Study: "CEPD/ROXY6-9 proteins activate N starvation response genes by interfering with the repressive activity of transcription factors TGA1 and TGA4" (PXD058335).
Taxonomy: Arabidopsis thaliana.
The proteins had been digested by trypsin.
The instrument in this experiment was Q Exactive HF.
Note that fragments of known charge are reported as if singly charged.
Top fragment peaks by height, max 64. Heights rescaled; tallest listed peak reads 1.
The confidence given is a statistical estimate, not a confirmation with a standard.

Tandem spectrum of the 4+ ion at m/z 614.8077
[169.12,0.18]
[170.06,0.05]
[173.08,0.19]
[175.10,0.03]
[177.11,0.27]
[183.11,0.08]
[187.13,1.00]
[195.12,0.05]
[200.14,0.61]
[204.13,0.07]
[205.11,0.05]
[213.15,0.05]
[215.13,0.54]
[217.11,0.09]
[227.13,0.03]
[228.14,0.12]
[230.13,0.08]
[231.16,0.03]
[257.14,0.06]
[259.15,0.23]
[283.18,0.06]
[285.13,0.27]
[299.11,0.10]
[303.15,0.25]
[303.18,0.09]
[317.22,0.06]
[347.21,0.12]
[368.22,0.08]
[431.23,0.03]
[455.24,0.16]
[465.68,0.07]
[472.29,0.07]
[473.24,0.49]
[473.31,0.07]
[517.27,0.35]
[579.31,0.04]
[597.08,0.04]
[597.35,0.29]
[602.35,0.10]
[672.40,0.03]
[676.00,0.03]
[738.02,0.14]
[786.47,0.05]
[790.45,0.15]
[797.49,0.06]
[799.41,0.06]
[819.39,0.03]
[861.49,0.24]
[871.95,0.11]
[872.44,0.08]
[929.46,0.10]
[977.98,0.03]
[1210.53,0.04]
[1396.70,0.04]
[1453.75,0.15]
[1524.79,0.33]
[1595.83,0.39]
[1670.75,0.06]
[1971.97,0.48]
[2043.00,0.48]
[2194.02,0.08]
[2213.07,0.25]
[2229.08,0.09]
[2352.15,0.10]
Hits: no confident match